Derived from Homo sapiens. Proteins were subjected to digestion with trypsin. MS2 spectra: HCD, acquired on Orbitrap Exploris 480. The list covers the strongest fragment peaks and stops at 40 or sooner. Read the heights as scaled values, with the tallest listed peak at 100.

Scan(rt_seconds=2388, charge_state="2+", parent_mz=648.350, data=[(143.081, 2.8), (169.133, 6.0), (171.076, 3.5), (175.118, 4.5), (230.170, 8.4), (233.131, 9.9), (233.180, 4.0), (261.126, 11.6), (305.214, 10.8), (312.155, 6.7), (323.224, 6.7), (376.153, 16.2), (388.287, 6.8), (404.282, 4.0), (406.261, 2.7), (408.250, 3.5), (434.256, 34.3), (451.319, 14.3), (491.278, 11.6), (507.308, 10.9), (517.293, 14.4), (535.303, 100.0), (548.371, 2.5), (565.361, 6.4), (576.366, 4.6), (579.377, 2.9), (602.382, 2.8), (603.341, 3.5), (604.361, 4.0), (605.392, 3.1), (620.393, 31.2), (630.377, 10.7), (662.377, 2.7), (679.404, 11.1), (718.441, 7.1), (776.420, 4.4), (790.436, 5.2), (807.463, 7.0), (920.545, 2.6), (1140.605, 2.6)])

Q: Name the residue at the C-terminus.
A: Lysine, written K.

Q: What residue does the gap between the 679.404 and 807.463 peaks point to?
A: The two peaks differ by 128.059; this matches glutamine (Q), residue mass 128.059.

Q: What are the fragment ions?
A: [(451.319, "y_1 +K(tmtpro)"), (565.361, "y_2 +N"), (679.404, "y_3 +N"), (807.463, "y_4 +Q"), (920.545, "y_5 +L"), (261.126, "b_2 +M(ox)L"), (376.153, "b_3 +D"), (662.377, "y_3-NH3"), (790.436, "y_4-NH3"), (312.155, "b_3-CH4SO"), (233.131, "a_2"), (305.214, "tag ion")]

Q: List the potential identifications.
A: {"M(ox)LDLQNNK(tmtpro)": "confident"}

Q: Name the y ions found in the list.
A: y1, y2, y3, y4 and y5.

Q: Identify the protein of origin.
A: Asporin (ASPN, Q9BXN1), residues 106 to 113.

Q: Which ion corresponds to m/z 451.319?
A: That peak, m/z 451.319, is y_1: the last residue (K), charge 1+.

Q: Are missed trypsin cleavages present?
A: Zero.